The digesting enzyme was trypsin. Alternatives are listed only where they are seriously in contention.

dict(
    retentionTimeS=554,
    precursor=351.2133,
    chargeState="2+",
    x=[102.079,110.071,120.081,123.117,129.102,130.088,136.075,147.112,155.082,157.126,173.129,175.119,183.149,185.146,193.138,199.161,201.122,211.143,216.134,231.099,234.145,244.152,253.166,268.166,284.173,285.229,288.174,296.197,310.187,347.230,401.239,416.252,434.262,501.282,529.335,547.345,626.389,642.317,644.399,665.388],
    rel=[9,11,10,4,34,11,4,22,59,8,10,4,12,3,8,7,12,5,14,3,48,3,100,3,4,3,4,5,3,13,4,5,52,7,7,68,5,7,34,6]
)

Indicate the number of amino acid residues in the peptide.
7 residues in total.

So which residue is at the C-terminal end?
Lysine, symbol K.

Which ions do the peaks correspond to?
147.112 [y1 +K] | 234.145 [y2 +S] | 347.230 [y3 +L] | 434.262 [y4 +S] | 547.345 [y5 +L] | 644.399 [y6 +P] | 155.082 [b2 +GP] | 268.166 [b3 +L] | 129.102 [y1-H2O] | 130.088 [y1-NH3] | 216.134 [y2-H2O] | 416.252 [y4-H2O] | 529.335 [y5-H2O] | 626.389 [y6-H2O] | 173.129 [int LS-CO] | 183.149 [int PL-CO] | 201.122 [int LS] | 211.143 [int PL] | 401.239 [int LSLS]

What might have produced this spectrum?
1. GPLSLSK - almost certain

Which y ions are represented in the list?
y1, y2, y3, y4, y5 and y6.

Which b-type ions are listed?
b2 and b3.

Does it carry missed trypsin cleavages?
Missed sites: 0.